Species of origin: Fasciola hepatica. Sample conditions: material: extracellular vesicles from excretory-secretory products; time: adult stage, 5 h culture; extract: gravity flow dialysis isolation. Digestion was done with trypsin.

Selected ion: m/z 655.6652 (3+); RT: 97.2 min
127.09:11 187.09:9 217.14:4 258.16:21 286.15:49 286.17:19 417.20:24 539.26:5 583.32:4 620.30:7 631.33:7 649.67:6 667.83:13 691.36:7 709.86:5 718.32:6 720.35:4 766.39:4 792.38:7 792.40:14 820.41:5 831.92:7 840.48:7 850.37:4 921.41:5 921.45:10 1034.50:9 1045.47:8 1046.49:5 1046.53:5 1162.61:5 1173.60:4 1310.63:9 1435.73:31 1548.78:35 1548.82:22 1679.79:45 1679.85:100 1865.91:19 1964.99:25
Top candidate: VWMLTGDKLETAEC[Carbamidomethyl]IAK 99%
Theoretical neutral mass: 1963.9747 Da | Precursor error: -0.5 ppm | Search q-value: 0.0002 | Protein: Phospholipid-transporting ATPase (D915_003458, A0A4E0RFL8) | Species: Fasciola hepatica | Order not shown by the fragments: G6-D7, L9-E10, E13-K17
Fragment ions:
y15 1679.85
b2 286.15
y14 1548.78
y13 1435.73
precursor 1964.99
b3 417.20
a2 258.16
y16 1865.91
y7 792.40
y12(2+) 667.83
y9 1034.50
y15-NH3(2+) 831.92
y5 620.30
b5 631.33
y6 691.36
precursor-H2O(3+) 649.67
y10 1162.61
y13-NH3(2+) 709.86
y14-NH3(2+) 766.39
b10 1173.60